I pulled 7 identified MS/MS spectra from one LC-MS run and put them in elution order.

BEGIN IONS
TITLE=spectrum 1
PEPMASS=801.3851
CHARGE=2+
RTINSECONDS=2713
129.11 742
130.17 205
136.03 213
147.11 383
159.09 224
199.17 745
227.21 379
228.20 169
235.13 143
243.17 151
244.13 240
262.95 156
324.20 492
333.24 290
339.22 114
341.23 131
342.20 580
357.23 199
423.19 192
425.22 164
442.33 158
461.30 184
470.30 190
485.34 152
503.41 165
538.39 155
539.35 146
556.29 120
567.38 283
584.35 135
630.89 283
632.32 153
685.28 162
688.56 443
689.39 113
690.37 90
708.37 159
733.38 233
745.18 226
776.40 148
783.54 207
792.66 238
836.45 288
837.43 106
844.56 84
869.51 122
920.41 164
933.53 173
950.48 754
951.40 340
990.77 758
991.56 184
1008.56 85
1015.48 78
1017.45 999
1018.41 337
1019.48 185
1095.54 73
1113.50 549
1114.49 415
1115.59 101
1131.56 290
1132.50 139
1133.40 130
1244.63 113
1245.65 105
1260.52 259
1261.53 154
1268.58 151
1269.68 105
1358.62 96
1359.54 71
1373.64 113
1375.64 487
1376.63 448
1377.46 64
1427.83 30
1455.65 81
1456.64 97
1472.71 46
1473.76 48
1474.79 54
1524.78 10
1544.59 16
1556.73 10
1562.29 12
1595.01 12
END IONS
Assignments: 147.11 is y1 +K, 503.41 is y4 +RAE, 632.32 is y5 +E, 733.38 is y6 +T, 836.45 is y7 +C, 950.48 is y8 +N, 1113.50 is y9 +Y, 1260.52 is y10 +F, 630.89 is y10(2+), 1375.64 is y11 +D, 688.56 is y11(2+), 227.21 is b2 +LL, 342.20 is b3 +D, 869.51 is b7, 1455.65 is b12, 129.11 is y1-H2O, 485.34 is y4-H2O, 1095.54 is y9-H2O, 324.20 is b3-H2O, 199.17 is a2, 461.30 is a4, 1427.83 is a12, 792.66 is prec-H2O(2+), 136.03 is Imm-Y, 837.43 is y7 M+1, 951.40 is y8 M+1, 1114.49 is y9 M+1, 1261.53 is y10 M+1, 1376.63 is y11 M+1
Match: LLDFYNCTERAEK
Reliability: 90%
Could also be: none found

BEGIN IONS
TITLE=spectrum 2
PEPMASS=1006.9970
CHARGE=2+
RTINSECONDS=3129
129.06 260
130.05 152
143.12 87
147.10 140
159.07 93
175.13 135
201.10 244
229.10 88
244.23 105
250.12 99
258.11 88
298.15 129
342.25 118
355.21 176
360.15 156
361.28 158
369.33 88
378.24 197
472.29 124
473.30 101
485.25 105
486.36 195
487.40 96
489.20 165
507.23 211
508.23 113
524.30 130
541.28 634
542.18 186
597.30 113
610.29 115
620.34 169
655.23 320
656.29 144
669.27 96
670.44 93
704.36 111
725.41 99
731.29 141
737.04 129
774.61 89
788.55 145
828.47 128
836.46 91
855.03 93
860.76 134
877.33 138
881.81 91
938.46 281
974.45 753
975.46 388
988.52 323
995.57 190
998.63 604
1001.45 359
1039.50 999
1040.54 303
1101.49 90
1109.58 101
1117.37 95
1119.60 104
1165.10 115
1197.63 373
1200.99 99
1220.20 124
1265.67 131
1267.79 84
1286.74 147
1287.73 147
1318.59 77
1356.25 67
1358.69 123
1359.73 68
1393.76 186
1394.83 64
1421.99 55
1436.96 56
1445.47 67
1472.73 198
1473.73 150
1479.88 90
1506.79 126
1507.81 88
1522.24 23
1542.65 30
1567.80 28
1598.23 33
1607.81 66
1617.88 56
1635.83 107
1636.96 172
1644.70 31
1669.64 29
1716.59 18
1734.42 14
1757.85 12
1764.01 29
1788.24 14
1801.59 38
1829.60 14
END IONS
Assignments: 147.10 is y1 +K, 250.12 is y2 +C, 378.24 is y3 +Q, 507.23 is y4 +E, 620.34 is y5 +L, 877.33 is y7 +EQ, 974.45 is y8 +P, 1358.69 is y11 +PWT, 1472.73 is y12 +N, 737.04 is y12(2+), 1644.70 is y14 +GD, 1757.85 is y15 +I, 369.33 is b3 +RVI, 541.28 is b5 +GD, 655.23 is b6 +N, 938.46 is b8 +PW, 1039.50 is b9 +T, 1265.67 is b11 +PE, 1393.76 is b12 +Q, 1506.79 is b13 +L, 1635.83 is b14 +E, 1764.01 is b15 +Q, 360.15 is y3-H2O, 489.20 is y4-H2O, 731.29 is y6-NH3, 524.30 is b5-NH3, 1119.60 is b10-NH3, 1617.88 is b14-H2O, 1607.81 is a14, 129.06 is y1-H2O or a1, 159.07 is Imm-W, 542.18 is b5 M+1, 656.29 is b6 M+1, 975.46 is y8 M+1, 1040.54 is b9 M+1, 1359.73 is y11 M+1, 1394.83 is b12 M+1, 1473.73 is y12 M+1, 1507.81 is b13 M+1
Match: RVIGDNPWTPEQLEQCK
Reliability: 90%
Could also be: none found

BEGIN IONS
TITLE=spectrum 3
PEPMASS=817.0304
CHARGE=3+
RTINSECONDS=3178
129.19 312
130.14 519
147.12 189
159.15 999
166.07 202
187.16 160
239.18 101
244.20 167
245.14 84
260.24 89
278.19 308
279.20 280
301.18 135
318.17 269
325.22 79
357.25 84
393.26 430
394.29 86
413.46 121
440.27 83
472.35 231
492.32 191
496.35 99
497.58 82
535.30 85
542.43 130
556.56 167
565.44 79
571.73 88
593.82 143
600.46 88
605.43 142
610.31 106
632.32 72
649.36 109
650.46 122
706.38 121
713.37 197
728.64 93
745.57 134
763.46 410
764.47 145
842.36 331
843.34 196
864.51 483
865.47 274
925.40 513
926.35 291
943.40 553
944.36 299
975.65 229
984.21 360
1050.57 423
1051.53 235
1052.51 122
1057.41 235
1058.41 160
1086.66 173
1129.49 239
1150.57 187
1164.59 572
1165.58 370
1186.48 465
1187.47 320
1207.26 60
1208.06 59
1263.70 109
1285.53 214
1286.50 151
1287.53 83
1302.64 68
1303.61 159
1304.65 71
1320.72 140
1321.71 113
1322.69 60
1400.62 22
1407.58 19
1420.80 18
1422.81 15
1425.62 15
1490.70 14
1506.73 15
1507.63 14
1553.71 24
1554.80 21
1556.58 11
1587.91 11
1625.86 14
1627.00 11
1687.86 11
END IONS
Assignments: 147.12 is y1 +K, 278.19 is y2 +M, 393.26 is y3 +D, 492.32 is y4 +V, 605.43 is y5 +L, 706.38 is y6 +T, 763.46 is y7 +G, 864.51 is y8 +T, 1050.57 is y10 +GE, 1164.59 is y11 +N, 1263.70 is y12 +V, 632.32 is y12(2+), 1320.72 is y13 +G, 1506.73 is y14 +W, 239.18 is b2 +HT, 496.35 is b4 +QE, 610.31 is b5 +N, 713.37 is b6 +C, 357.25 is b6(2+), 842.36 is b7 +E, 943.40 is b8 +T, 472.35 is b8(2+), 1129.49 is b9 +W, 565.44 is b9(2+), 1186.48 is b10 +G, 593.82 is b10(2+), 1285.53 is b11 +V, 1086.66 is b20(2+), 129.19 is y1-H2O, 130.14 is y1-NH3, 260.24 is y2-H2O, 1302.64 is y13-H2O, 925.40 is b8-H2O, 159.15 is Imm-W, 394.29 is y3 M+1, 764.47 is y7 M+1, 843.34 is b7 M+1, 865.47 is y8 M+1, 944.36 is b8 M+1, 1051.53 is y10 M+1, 1165.58 is y11 M+1, 1187.47 is b10 M+1, 1286.50 is b11 M+1, 1321.71 is y13 M+1, 1507.63 is y14 M+1
Match: HTQENCETWGVNGETGTLVDMK
Reliability: 90%
Could also be: none found

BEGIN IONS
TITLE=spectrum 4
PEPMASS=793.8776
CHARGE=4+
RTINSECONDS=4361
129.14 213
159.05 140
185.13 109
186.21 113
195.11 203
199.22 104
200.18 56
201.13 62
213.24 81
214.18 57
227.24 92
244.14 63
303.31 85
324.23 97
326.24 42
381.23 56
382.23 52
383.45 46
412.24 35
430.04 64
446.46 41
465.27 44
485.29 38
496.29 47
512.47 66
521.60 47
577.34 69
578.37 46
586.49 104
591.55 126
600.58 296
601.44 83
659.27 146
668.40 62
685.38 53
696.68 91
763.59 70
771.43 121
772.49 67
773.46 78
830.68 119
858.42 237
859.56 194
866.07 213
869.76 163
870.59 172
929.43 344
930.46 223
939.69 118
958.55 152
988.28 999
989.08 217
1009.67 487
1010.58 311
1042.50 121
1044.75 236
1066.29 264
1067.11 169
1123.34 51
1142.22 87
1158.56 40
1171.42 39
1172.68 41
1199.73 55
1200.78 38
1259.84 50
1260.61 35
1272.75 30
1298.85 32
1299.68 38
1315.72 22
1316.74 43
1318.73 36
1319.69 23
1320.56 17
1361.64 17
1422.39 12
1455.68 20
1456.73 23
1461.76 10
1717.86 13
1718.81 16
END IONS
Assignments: 303.31 is y2 +RK, 668.40 is y5 +SYD, 771.43 is y6 +C, 858.42 is y7 +S, 929.43 is y8 +A, 465.27 is y8(2+), 1042.50 is y9 +L, 1717.86 is y15, 1298.85 is y22(2+), 866.07 is y22(3+), 195.11 is b2 +GH, 324.23 is b3 +E, 381.23 is b4 +G, 577.34 is b6 +PV, 446.46 is b8(2+) +WQ, 1318.73 is b12, 1455.68 is b13 +H, 1009.67 is b18(2+), 1066.29 is b19(2+) +I, 1158.56 is b21(2+) +LA, 129.14 is y1-H2O, 159.05 is Imm-W, 772.49 is y6 M+1, 930.46 is y8 M+1, 1319.69 is b12 M+1, 1718.81 is y15 M+1
Match: GHEGPVWQVAWAHPMYGNILASCSYDRK
Reliability: 90%
Could also be: none found

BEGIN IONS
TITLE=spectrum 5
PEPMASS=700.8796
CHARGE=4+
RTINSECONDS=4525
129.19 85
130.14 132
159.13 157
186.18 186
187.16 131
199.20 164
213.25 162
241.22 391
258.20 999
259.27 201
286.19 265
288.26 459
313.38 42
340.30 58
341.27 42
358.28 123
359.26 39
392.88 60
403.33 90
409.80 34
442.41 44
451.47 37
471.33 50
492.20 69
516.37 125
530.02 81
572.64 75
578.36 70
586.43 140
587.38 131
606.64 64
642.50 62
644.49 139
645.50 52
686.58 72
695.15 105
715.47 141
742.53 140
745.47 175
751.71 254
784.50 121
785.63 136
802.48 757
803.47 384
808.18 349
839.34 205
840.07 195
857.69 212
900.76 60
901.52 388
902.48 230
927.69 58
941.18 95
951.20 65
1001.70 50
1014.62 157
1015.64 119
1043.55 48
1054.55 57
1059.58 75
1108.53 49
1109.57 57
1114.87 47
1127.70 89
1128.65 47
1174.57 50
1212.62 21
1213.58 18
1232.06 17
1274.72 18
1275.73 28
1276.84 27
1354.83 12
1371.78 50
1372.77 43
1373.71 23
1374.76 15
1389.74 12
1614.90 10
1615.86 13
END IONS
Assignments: 288.26 is y2 +LR, 403.33 is y3 +D, 516.37 is y4 +I, 644.49 is y5 +Q, 745.47 is y6 +T, 802.48 is y7 +G, 901.52 is y8 +V, 451.47 is y8(2+), 1014.62 is y9 +L, 1127.70 is y10 +L, 1274.72 is y11 +F, 1371.78 is y12 +P, 686.58 is y12(2+), 839.34 is y22(3+), 286.19 is b2 +WV, 715.47 is b12(2+), 784.50 is y7-H2O, 258.20 is a2, 159.13 is Imm-W, 645.50 is y5 M+1, 803.47 is y7 M+1, 902.48 is y8 M+1, 1015.64 is y9 M+1, 1128.65 is y10 M+1, 1372.77 is y12 M+1
Match: WVPEITHHCPKTPFLLVGTQIDLR
Reliability: 90%
Could also be: none found

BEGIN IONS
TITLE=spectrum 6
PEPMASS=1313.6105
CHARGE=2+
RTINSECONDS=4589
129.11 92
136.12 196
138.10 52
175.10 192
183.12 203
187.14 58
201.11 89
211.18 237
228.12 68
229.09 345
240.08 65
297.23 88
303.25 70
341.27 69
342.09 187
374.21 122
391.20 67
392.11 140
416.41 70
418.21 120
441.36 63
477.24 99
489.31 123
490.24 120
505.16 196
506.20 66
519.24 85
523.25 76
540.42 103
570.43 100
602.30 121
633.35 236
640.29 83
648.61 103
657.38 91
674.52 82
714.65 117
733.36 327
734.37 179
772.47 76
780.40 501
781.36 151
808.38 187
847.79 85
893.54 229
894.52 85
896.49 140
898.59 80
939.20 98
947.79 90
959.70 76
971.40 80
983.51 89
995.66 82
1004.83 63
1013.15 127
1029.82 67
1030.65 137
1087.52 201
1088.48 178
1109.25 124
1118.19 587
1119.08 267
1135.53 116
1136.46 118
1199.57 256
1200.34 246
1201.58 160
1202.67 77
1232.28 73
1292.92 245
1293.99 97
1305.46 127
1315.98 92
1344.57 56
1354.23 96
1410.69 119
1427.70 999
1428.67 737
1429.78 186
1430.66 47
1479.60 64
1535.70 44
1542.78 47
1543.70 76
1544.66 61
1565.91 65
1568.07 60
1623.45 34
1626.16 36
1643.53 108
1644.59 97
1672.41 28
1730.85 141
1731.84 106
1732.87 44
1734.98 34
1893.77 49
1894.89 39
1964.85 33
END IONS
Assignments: 175.10 is y1 +R, 303.25 is y2 +Q, 416.41 is y3 +I, 519.24 is y4 +C, 633.35 is y5 +N, 780.40 is y6 +F, 893.54 is y7 +I, 1030.65 is y8 +H, 1087.52 is y9 +G, 1201.58 is y10 +N, 1427.70 is y12 +PE, 714.65 is y12(2+), 1542.78 is y13 +D, 1730.85 is y15 +ST, 1893.77 is y16 +Y, 1013.15 is y17(2+) +M, 1118.19 is y19(2+) +PI, 229.09 is b2 +VE, 392.11 is b3 +Y, 489.31 is b4 +P, 602.30 is b5 +I, 733.36 is b6 +M, 896.49 is b7 +Y, 983.51 is b8 +S, 1199.57 is b10 +TD, 1410.69 is y12-NH3, 211.18 is b2-H2O, 374.21 is b3-H2O, 201.11 is a2, 136.12 is Imm-Y, 734.37 is b6 M+1, 781.36 is y6 M+1, 894.52 is y7 M+1, 1202.67 is y10 M+1, 1428.67 is y12 M+1, 1731.84 is y15 M+1, 1894.89 is y16 M+1
Match: VEYPIMYSTDPENGHIFNCIQR
Reliability: 90%
Could also be: none found

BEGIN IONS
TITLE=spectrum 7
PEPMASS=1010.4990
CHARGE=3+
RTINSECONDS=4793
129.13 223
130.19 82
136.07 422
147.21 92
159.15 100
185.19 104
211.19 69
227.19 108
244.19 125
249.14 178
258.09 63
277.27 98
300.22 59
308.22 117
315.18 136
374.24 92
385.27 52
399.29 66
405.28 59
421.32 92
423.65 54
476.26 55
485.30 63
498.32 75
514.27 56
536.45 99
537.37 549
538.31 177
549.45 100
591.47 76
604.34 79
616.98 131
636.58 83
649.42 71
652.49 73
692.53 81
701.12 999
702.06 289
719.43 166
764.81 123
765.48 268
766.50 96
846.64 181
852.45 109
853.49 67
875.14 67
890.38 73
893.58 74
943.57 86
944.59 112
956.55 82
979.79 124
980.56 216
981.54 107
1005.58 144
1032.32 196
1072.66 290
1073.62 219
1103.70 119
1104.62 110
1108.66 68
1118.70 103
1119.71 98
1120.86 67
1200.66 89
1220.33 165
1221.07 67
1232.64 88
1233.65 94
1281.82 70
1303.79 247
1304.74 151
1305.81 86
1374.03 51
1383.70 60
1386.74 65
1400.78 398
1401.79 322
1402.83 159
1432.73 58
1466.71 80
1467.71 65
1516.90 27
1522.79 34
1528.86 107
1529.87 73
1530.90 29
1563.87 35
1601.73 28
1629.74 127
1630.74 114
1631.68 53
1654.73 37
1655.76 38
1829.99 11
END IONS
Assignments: 147.21 is y1 +K, 374.24 is y3 +NL, 537.37 is y4 +Y, 765.48 is y7 +GGN, 852.45 is y8 +S, 980.56 is y9 +Q, 1303.79 is y12 +PII, 652.49 is y12(2+), 1400.78 is y13 +P, 701.12 is y13(2+), 1563.87 is y14 +Y, 405.28 is b3 +KYL, 476.26 is b4 +A, 604.34 is b6 +GA, 719.43 is b7 +D, 1103.70 is b11, 1232.64 is b12 +E, 616.98 is b12(2+), 1466.71 is b14 +MC, 1629.74 is b15 +Y, 129.13 is y1-H2O, 1383.70 is y13-NH3, 136.07 is Imm-Y, 538.31 is y4 M+1, 766.50 is y7 M+1, 853.49 is y8 M+1, 981.54 is y9 M+1, 1304.74 is y12 M+1, 1401.79 is y13 M+1, 1467.71 is b14 M+1, 1630.74 is b15 M+1
Match: KYLAGADPSTVEMCYPPIIQSGGNYNLK
Reliability: 90%
Could also be: none found

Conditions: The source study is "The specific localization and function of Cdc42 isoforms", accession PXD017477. Species: Homo sapiens. Recorded for this sample: strain: HEK; material: cell lysate; extract: GFP-Trap immunoprecipitation, on-bead trypsin/LysC digest; time: 2 days after transfection. Cleaved with trypsin. For these measurements the instrument was Orbitrap Fusion and fragmentation was done by HCD. Fragment tolerance: 0.5 m/z.